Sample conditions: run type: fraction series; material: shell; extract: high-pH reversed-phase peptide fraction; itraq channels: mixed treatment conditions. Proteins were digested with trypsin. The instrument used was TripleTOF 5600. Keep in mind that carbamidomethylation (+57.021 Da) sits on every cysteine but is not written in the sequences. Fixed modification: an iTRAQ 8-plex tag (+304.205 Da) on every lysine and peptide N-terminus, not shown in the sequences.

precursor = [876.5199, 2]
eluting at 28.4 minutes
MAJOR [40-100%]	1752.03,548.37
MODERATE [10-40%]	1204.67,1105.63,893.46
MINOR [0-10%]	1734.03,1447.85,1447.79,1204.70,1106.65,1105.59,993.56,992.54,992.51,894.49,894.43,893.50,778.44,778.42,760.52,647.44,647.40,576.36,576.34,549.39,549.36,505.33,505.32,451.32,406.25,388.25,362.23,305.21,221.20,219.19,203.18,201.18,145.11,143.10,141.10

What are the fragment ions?
451.32: y1 +K, 548.37: y2 +P, 647.44: y3 +V, 760.52: y4 +L, 406.25: b1 +T, 505.33: b2 +V, 576.36: b3 +A, 647.40: b4 +A, 778.44: b5 +M, 893.46: b6 +D, 992.54: b7 +V, 1105.63: b8 +L, 1204.70: b9 +V, 305.21: cleaved tag

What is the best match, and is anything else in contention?
TVAAMDVLVPK
Confidence: 0.99

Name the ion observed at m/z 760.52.
That's y4 at m/z 760.52, in other words the last 4 residues (LVPK), charge 1+.

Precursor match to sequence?
Error in ppm: -12.8 (calculated m/z 876.5311).

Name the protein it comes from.
asparagine--tRNA ligase (Ahy_B05g074639, A0A444YZE4), residues 515 to 525 (shared; other genes: 3).

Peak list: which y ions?
y1, y2, y3 and y4.